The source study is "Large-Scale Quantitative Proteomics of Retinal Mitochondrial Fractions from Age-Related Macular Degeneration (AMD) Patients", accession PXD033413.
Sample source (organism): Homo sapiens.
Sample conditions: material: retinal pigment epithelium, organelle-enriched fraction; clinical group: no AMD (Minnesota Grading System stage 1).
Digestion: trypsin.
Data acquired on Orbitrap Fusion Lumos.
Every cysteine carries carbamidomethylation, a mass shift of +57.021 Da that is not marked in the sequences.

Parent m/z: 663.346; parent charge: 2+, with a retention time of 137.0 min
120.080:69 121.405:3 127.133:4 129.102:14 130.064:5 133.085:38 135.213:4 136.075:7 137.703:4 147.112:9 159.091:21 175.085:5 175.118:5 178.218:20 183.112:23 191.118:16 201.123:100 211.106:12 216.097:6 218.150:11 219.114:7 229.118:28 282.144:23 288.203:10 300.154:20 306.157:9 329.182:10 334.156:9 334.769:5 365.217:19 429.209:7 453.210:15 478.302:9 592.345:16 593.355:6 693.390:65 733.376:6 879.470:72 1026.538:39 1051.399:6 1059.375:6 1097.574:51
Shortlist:
* EVAFWTNLFAK - 99%
Modified residues: none
Elemental formula: C65H92N14O16
Calculated mass: 1324.6816 Da
Matched intensity: 79%
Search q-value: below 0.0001
Neutral mass: 1324.677 Da
Residues whose order the peaks leave open: E1-V2
Interpreted peaks:
  120.08 immonium F
  129.10 y1-H2O
  147.11 y1
  159.09 immonium W
  191.12 int(AF-CO)
  201.12 a2
  211.11 b2-H2O
  216.10 int(TN)
  218.15 y2
  219.11 int(AF)
  229.12 b2
  282.14 b3-H2O
  300.15 b3
  306.16 int(FW-CO)
  329.18 int(TNL)
  334.16 int(FW)
  365.22 y3
  429.21 b4-H2O
  478.30 y4
  592.35 y5
  693.39 y6
  879.47 y7
  1026.54 y8
  1097.57 y9